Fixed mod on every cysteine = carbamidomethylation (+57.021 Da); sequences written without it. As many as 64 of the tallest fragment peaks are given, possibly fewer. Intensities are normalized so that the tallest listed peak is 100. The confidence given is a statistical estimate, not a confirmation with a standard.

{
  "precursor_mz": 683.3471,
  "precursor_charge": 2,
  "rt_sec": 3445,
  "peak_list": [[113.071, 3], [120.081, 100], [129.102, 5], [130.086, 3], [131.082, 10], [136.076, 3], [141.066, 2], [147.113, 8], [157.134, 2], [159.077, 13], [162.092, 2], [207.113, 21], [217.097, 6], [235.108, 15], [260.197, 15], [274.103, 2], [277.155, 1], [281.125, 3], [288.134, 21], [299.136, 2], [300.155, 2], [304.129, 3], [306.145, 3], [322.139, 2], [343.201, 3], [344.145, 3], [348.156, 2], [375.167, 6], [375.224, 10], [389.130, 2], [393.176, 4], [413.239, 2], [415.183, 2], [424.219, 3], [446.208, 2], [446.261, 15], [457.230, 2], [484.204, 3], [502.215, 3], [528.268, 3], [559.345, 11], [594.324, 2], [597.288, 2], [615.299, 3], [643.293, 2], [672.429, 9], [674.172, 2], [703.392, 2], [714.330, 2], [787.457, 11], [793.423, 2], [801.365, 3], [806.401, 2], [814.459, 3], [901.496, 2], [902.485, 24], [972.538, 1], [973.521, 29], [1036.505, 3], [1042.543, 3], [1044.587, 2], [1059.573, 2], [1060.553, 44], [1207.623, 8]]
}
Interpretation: ASFSADDLLAN[+0.9840]LK [99%]
PTMs: deamidation on N11; Precursor mass error: -2.0 ppm; Explained intensity: 86%; Bond coverage: 11 of 12; Protein: Large ribosomal subunit protein uL1 (rplA, P36236); Taxon: Synechocystis sp.; Neutral mass: 1364.680 Da; Order not fixed by the main ion series: A1-S2
Identified fragments: [(147.11, "y1"), (260.20, "y2"), (375.22, "y3"), (446.26, "y4"), (559.35, "y5"), (672.43, "y6"), (787.46, "y7"), (902.49, "y8"), (973.52, "y9"), (1060.55, "y10"), (1207.62, "y11"), (159.08, "b2"), (306.15, "b3"), (393.18, "b4"), (129.10, "y1-H2O"), (130.09, "y1-NH3"), (1042.54, "y10-H2O"), (141.07, "b2-H2O"), (288.13, "b3-H2O"), (375.17, "b4-H2O"), (446.21, "b5-H2O"), (131.08, "a2"), (207.11, "int SF-CO"), (217.10, "int SF-H2O"), (235.11, "int SF"), (274.10, "int SAD"), (300.16, "int LAN[+0.9840]"), (304.13, "int SFS-H2O"), (322.14, "int SFS"), (344.15, "int DDL"), (389.13, "int SADD"), (413.24, "int DLLA"), (415.18, "int ADDL"), (457.23, "int DDLL"), (120.08, "imm. F")]

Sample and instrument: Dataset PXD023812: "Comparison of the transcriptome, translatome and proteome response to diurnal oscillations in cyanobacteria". Sample source (organism): Synechocystis sp. PCC 6803 substr. GT-I. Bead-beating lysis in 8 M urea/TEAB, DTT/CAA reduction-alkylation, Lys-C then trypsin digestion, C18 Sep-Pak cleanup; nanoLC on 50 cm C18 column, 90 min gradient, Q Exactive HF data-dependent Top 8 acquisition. Recorded for this sample: strain: PCC 6803 substrain GT-I; material: cells; medium: BG-11; setting: turbidostat photobioreactor, artificial day-night light regime, 7% CO2. Proteins were digested with trypsin. MS/MS on Q Exactive HF, fragmentation by HCD.